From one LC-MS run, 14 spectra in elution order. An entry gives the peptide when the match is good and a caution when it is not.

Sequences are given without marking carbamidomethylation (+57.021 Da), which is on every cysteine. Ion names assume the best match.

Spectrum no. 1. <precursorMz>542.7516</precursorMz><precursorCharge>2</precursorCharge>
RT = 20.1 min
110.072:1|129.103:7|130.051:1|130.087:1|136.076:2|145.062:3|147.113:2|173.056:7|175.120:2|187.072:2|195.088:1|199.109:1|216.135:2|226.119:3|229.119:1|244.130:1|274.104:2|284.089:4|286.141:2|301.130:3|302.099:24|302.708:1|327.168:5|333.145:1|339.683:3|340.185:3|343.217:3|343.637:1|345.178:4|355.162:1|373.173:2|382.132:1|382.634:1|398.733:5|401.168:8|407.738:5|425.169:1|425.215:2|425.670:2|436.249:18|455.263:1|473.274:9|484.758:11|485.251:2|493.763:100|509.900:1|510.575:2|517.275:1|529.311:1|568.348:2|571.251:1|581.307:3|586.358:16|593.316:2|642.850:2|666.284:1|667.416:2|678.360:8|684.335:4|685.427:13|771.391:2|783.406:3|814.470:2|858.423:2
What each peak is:
129.103: y1-18
130.087: y1-17
145.062: a2
147.113: y1
173.056: b2
187.072: int(GE)
216.135: y2-98
229.119: int(EV)
274.104: a3
284.089: b3-18
286.141: int(GEV)
302.099: b3
343.217: y6-98(2+)
345.178: y3-98
373.173: a4
401.168: b4
407.738: y7-98(2+)
436.249: y8-98(2+)
473.274: y4-98
493.763: precursor-98(2+)
571.251: y4
586.358: y5-98
684.335: y5
685.427: y6-98
771.391: b7
783.406: y6
814.470: y7-98
Proposed peptide: DGEVIKES(+79.97)K (prob. 0.99)
Error: +3.4 ppm; Share of listed intensity explained: 75%

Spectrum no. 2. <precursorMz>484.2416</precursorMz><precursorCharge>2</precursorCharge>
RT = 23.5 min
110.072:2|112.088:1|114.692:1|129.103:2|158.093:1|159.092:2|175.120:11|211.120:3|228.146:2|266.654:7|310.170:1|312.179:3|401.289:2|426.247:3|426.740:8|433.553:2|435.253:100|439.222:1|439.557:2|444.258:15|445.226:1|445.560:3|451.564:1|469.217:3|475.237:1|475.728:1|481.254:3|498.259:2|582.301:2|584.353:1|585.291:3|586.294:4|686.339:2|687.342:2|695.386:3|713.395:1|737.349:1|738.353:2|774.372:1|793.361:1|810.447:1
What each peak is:
112.088: imm. R-17
158.093: y1-17
175.120: y1
401.289: y3
435.253: precursor-98(2+)
469.217: b4-98
475.237: precursor-18(2+)
475.728: precursor-17(2+)
582.301: b5-98
584.353: y5-98
695.386: b6-98
713.395: y6-98
793.361: b6
Proposed peptide: RENS(+79.97)LLR (prob. 0.99)
Error: +4.0 ppm; Share of listed intensity explained: 62%

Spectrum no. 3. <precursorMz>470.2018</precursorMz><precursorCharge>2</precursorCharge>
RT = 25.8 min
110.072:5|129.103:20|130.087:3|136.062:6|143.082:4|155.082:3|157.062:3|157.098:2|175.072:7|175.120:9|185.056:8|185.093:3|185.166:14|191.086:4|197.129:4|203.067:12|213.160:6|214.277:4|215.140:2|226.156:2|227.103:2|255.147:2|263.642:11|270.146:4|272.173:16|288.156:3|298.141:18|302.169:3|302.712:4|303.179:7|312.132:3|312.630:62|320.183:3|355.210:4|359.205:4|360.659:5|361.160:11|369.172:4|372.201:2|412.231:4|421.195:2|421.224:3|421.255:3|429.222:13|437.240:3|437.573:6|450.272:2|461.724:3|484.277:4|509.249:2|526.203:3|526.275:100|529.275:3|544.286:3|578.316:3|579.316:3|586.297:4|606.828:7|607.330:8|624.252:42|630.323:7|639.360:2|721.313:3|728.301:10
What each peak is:
155.082: int(PG)
175.072: a2
175.120: y1
185.056: b2-18
203.067: b2
263.642: y5-98(2+)
288.156: a3
298.141: b3-18
303.179: y2
312.630: y5(2+)
320.183: y6-98(2+)
360.659: y6-17(2+)
369.172: y6(2+)
372.201: y3-98
429.222: y4-98
526.275: y5-98
624.252: y5
639.360: y6-98
Proposed peptide: DSLPGS(+79.97)QR (prob. 0.95)
Error: +3.4 ppm; Share of listed intensity explained: 59%

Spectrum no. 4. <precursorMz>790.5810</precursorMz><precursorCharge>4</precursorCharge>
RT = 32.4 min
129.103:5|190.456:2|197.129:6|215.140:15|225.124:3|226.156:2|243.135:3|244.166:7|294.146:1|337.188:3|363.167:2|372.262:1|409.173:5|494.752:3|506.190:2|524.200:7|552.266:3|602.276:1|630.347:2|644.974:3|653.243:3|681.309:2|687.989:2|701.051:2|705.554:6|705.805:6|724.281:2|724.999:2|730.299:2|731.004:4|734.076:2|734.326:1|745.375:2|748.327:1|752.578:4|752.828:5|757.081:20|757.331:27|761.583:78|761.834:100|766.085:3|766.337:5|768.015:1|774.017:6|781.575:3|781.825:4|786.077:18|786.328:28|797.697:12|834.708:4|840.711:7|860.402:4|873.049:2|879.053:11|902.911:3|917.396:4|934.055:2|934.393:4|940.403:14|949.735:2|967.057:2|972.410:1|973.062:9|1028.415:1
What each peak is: -
Proposed peptide: no confident match

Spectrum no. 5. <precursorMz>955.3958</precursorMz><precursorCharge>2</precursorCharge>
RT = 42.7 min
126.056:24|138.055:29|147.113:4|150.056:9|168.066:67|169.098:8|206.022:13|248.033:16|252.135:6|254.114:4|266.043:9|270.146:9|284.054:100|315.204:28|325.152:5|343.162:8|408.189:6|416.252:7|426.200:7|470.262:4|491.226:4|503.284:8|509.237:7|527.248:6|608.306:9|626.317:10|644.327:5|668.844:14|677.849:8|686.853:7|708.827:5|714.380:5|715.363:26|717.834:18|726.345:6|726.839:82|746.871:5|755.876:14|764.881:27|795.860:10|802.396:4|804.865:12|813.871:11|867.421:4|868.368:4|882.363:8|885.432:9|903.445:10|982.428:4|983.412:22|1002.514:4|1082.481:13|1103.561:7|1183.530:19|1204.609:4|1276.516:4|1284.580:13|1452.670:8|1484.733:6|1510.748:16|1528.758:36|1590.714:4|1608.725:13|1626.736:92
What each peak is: -
Proposed peptide: no confident match

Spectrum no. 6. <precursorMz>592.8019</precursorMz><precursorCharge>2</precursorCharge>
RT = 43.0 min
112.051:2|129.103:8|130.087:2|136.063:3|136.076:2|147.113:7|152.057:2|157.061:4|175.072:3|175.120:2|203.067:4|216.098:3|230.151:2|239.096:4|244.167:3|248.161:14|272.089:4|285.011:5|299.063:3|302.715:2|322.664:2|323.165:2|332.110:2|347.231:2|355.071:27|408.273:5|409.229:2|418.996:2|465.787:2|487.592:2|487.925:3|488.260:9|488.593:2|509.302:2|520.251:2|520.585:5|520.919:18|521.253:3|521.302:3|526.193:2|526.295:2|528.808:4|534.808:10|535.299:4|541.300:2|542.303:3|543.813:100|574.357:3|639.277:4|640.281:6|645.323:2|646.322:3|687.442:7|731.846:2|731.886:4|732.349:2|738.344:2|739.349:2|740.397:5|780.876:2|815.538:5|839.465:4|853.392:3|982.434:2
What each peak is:
129.103: y1-18
130.087: y1-17
147.113: y1
157.061: b2-98
175.072: int(SD-28)
203.067: int(SD)
230.151: y2-18
248.161: y2
272.089: b3-98
347.231: y3
408.273: y7(2+)
465.787: y8(2+)
509.302: y9(2+)
543.813: precursor-98(2+)
574.357: y5
687.442: y6
740.397: b7-98
815.538: y7
839.465: b8-98
Proposed peptide: S(+79.97)SDKLNLVTK (prob. 0.90); SS(+79.97)DKLNLVTK (prob. 0.10)
Error: +3.6 ppm; Share of listed intensity explained: 51%

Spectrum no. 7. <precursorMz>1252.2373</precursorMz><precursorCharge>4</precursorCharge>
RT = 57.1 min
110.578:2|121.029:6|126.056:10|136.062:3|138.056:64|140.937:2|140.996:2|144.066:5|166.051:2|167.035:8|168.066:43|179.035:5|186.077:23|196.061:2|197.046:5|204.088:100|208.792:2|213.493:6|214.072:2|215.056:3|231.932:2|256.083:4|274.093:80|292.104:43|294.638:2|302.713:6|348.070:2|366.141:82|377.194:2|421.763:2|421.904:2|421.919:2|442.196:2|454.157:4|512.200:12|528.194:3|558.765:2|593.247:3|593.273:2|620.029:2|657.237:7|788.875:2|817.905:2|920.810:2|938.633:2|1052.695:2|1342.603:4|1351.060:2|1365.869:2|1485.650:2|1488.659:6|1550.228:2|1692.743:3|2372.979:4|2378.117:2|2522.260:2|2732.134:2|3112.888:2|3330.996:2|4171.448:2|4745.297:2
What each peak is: -
Proposed peptide: unidentified

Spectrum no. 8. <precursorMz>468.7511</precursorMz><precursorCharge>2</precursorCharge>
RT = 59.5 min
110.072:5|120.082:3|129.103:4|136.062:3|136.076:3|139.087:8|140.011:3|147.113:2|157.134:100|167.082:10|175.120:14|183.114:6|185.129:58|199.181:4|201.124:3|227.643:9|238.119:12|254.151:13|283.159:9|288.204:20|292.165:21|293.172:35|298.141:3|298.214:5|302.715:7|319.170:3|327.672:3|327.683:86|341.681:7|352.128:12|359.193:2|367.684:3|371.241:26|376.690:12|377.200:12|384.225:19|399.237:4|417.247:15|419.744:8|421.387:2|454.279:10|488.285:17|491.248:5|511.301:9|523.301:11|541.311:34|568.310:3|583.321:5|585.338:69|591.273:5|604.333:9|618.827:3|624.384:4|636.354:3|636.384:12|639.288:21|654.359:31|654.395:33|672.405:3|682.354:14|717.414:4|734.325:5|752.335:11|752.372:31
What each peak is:
157.134: a2
175.120: y1
185.129: b2
227.643: y4-98(2+)
298.214: b3
367.684: y6-18(2+)
371.241: y3
376.690: y6(2+)
454.279: y4-98
541.311: y5-98
639.288: y5
654.395: y6-98
752.372: y6
Proposed peptide: ALLST(+79.97)PVR (prob. 0.70); another sequence or form (prob. 0.30)

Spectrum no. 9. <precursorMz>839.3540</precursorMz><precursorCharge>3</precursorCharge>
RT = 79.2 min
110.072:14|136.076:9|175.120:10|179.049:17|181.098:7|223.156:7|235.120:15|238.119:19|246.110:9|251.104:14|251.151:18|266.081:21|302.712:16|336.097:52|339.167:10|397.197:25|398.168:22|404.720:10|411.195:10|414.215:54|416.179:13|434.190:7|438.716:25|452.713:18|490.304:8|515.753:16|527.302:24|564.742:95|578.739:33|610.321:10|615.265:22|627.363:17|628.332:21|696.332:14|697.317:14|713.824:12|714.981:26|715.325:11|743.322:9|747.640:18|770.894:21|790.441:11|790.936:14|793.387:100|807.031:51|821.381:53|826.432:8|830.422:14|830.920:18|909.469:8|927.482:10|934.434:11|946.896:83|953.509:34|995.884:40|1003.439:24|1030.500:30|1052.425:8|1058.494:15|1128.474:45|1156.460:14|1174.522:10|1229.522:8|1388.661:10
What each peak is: -
Proposed peptide: unknown

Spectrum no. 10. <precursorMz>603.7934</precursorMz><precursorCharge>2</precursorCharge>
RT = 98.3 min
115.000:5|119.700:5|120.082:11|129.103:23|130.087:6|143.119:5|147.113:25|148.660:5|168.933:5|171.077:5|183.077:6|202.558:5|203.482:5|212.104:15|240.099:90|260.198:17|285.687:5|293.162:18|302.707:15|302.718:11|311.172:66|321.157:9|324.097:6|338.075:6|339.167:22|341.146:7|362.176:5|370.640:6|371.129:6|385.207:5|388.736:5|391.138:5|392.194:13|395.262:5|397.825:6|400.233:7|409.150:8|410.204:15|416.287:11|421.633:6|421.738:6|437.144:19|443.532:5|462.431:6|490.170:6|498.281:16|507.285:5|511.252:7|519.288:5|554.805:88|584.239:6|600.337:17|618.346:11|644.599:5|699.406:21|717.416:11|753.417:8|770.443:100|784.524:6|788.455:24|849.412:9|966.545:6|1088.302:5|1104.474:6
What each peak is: -
Proposed peptide: no reliable match

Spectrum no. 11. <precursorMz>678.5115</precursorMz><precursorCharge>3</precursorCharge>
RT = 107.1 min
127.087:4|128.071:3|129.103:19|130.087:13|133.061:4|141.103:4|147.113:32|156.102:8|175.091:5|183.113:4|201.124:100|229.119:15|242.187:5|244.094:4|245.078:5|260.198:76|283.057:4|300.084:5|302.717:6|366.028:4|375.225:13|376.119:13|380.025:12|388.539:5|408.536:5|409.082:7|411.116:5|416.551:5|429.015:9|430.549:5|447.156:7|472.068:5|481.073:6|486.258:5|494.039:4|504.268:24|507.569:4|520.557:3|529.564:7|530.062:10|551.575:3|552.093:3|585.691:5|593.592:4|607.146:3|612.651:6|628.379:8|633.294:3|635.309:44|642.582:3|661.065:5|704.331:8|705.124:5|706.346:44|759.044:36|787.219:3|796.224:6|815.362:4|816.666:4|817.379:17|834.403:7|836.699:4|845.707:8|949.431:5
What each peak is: -
Proposed peptide: unknown

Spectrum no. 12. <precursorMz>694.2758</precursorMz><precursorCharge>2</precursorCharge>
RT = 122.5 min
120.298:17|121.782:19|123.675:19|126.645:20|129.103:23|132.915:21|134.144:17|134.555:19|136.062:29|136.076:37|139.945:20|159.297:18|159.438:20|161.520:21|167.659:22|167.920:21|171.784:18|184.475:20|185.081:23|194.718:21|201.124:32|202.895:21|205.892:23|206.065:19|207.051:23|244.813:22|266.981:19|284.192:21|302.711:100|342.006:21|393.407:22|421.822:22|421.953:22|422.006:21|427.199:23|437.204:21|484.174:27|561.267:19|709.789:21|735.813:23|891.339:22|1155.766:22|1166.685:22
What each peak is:
561.267: y5
Proposed peptide: KHGS(+79.97)VS(+79.97)ADEAAR (prob. 0.50); another sequence or form (prob. 0.50)

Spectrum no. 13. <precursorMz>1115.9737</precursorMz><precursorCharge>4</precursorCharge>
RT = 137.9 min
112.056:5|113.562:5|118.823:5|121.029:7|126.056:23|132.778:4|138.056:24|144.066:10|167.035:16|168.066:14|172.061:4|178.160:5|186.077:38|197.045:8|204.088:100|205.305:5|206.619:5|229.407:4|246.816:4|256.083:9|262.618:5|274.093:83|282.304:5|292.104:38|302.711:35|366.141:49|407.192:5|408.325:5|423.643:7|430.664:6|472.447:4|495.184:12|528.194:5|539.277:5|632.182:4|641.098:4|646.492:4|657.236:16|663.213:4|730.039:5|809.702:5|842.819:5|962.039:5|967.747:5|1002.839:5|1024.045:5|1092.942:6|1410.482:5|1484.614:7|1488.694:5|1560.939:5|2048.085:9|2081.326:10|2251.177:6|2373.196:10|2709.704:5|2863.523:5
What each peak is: -
Proposed peptide: no reliable match

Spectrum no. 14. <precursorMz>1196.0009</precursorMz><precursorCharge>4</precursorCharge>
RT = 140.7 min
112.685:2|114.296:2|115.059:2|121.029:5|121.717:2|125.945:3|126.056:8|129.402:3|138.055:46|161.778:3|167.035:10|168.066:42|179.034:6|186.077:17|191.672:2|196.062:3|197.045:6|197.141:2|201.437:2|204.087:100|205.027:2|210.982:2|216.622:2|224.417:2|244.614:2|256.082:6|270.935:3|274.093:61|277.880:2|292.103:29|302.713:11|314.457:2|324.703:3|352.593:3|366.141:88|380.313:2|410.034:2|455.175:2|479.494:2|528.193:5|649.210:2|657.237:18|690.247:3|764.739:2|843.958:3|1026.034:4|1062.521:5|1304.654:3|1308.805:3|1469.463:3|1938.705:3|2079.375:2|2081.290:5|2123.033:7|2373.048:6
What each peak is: -
Proposed peptide: no reliable match

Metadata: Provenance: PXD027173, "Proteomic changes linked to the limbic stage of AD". The biological material was derived from Homo sapiens. Conditions of this sample: material: brain tissue, perirhinal cortex; clinical group: Alzheimer's disease (Braak stage III-IV); extract: Fe(III)-IMAC phosphopeptide enrichment. Proteins were cut into peptides with trypsin. Instrument and fragmentation method: Q Exactive HF, HCD.